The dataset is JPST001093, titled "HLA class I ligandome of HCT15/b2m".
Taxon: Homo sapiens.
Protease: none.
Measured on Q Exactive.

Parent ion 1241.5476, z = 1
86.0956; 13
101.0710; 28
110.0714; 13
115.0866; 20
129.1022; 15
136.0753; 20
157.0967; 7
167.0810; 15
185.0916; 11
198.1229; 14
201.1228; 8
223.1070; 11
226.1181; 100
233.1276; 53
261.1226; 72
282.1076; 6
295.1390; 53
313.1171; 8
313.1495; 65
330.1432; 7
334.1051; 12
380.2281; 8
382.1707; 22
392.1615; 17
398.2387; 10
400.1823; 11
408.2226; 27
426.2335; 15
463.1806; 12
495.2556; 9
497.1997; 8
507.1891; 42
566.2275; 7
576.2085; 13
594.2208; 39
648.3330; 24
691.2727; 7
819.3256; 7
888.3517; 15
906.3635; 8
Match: PYMDSPQSIGF (confidence 99%)
PTMs: none; Precursor error: -2.5 ppm; Explained intensity: 81%; Backbone bonds with an ion: 8 of 10; Protein match: Protein-L-isoaspartate(D-aspartate) O-methyltransferase (PCMT1, P22061); Organism: Homo sapiens; Observed mass: 1240.540 Da
What each peak is:
Imm-L/I 86.0956
Imm-Q 101.0710
Imm-Y 136.0753
int SP-CO 157.0967
int SP-H2O 167.0810
int SP 185.0916
int PQ-CO 198.1229
int SI 201.1228
y2 223.1070
int PQ 226.1181
a2 233.1276
b2 261.1226
int SPQ-H2O 295.1390
int SPQ 313.1495
int MDS 334.1051
b3 392.1615
int SPQS 400.1823
int PQSI 426.2335
b4 507.1891
a5 566.2275
b5-H2O 576.2085
b5 594.2208
y6 648.3330
b6 691.2727
b7 819.3256
b8-H2O 888.3517
b8 906.3635